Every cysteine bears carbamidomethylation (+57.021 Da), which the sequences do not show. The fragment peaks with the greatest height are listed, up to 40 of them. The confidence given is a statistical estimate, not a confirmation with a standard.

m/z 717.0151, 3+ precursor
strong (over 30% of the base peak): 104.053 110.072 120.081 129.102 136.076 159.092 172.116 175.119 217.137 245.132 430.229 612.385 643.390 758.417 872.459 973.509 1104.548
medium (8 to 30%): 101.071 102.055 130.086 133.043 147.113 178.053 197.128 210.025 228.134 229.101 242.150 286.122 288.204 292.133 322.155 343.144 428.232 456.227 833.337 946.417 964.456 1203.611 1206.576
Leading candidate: MLMDPMGGIVMTNDGNAILR
Confidence: 99%
Not ruled out: none found
Modifications: none; Formula: C89H153N25O28S4; Share of listed intensity explained: 53%; Cleavages seen: 10 of 19
What each peak is:
| m/z | ion |
|---|---|
| 104.05 | M immonium |
| 175.12 | y1 |
| 217.14 | a2 |
| 228.13 | internal GGI |
| 229.10 | internal PM |
| 245.13 | b2 |
| 286.12 | internal PMG |
| 288.20 | y2 |
| 343.14 | internal PMGG |
| 456.23 | internal PMGGI |
| 643.39 | y6 |
| 758.42 | y7 |
| 833.34 | b8 |
| 872.46 | y8 |
| 946.42 | b9 |
| 973.51 | y9 |
| 1104.55 | y10 |
| 1203.61 | y11 |

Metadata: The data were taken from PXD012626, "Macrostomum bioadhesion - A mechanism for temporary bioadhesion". Sampled organism(s): Macrostomum lignano. The sample: strain: DV1; material: tail tissue; extract: deglycosylated. Cleaved with trypsin. Instrument = Q Exactive; fragmentation = HCD.